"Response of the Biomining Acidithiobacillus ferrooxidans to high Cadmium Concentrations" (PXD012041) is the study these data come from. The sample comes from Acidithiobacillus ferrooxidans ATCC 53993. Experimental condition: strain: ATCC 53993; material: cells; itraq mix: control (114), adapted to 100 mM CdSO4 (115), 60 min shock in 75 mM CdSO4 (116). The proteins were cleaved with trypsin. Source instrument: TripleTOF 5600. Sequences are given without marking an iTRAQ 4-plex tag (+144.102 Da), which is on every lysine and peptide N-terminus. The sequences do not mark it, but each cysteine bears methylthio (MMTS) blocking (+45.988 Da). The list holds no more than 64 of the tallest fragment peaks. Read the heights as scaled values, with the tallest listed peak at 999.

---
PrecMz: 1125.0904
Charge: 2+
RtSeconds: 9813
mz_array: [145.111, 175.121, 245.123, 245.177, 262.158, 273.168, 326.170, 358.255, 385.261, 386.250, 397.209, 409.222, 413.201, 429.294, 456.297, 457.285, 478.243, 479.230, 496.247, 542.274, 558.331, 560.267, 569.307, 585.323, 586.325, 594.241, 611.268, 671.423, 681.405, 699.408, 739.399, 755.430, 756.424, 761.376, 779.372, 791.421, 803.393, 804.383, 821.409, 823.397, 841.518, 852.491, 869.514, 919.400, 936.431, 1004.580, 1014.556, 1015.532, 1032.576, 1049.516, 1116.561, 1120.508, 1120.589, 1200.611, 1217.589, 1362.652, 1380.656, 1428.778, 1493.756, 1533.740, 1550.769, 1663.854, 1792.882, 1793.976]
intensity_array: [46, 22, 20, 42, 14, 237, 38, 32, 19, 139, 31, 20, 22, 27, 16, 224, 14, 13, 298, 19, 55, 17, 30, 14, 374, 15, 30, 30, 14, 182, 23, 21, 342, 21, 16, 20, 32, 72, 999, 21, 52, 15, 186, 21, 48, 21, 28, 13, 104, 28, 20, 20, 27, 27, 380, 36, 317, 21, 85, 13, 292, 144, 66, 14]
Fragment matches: y7 821.409; y11 1217.589; b4 586.325; b6 756.424; y12 1380.656; y4 496.247; y14 1550.769; b1 273.168; b3 457.285; b7 869.514; b5 699.408; y15 1663.854; b2 386.250; b8 1032.576; y13 1493.756; y7-NH3 804.383; y16 1792.882; a4 558.331; a7 841.518; y8 936.431; int LDP 326.170; y12-H2O 1362.652; a2 358.255; y7-H2O 803.393; y5 611.268; b4-NH3 569.307; y9 1049.516; b8-H2O 1014.556; a3 429.294; b6-NH3 739.399; int PLDS 413.201; y1 175.121; b12 1428.778; a8 1004.580; y8-NH3 919.400; y3 409.222; y2-NH3 245.123; prec-NH3++ 1116.561; int PLDSF 560.267; b7-NH3 852.491; y5-NH3 594.241; b5-H2O 681.405; y4-H2O 478.243; b8-NH3 1015.532; y14-NH3 1533.740
Candidate sequences:
- QIAELGIYPALDPLDSFSR - high, 99%
Modified residues: only the fixed ones
Formula: C100[13C]3H161N24[15N]O31
Calculated mass: 2248.1861 Da
Mass error: -8.8 ppm
Neutral mass: 2248.166 Da
Residues the ladder does not order: P9-A10, P13-L14, F17-S18